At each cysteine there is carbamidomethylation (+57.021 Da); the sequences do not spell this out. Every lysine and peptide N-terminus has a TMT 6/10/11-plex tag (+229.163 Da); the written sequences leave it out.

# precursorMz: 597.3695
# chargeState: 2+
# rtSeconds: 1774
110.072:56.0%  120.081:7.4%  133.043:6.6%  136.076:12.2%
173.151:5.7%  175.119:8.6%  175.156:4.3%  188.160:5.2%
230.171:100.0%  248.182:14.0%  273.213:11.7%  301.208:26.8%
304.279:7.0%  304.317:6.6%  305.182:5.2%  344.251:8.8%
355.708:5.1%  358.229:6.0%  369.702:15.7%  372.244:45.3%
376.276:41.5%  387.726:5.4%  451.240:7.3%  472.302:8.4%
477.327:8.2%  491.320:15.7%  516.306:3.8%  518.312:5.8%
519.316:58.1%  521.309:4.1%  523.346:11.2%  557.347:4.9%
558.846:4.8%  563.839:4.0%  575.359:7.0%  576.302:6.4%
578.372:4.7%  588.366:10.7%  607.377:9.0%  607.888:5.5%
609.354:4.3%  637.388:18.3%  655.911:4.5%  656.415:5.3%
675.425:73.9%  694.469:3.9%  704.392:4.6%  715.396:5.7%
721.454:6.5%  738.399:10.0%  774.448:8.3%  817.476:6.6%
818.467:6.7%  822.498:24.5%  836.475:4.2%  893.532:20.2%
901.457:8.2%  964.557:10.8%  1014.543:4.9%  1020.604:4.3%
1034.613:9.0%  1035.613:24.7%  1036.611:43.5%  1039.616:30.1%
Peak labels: y1 +K = 376.276 | y2 +T = 477.327 | y3 +T = 578.372 | y4 +P = 675.425 | y5 +F = 822.498 | y6 +A = 893.532 | b1 +A = 301.208 | b2 +A = 372.244 | b3 +F = 519.316 | b6 +PTT = 818.467 | a1 = 273.213 | a2 = 344.251 | a3 = 491.320 | precursor-H2O++ = 588.366 | immonium F = 120.081 | cleaved tag = 230.171
Hits: {"AAFPTTK": "near certain, 99%"}
Mods: only the fixed ones | Chemical formula: C50[13C]8H94N10[15N]2O14 | Precursor error: +1.9 ppm | Intensity explained: 50% | Bonds covered: 6 of 6 | Observed mass: 1192.724 Da | Cleavage: one end was not made by the enzyme | Stretches of unproven order: none

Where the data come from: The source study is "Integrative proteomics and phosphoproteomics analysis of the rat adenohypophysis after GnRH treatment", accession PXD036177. Taxonomy: Rattus norvegicus. Sample conditions: material: adenohypophysis; multiplexed conditions: negative control and GnRH (gonadorelin) treated. Proteins were digested with trypsin. How were the spectra acquired? On Q Exactive HF, using HCD.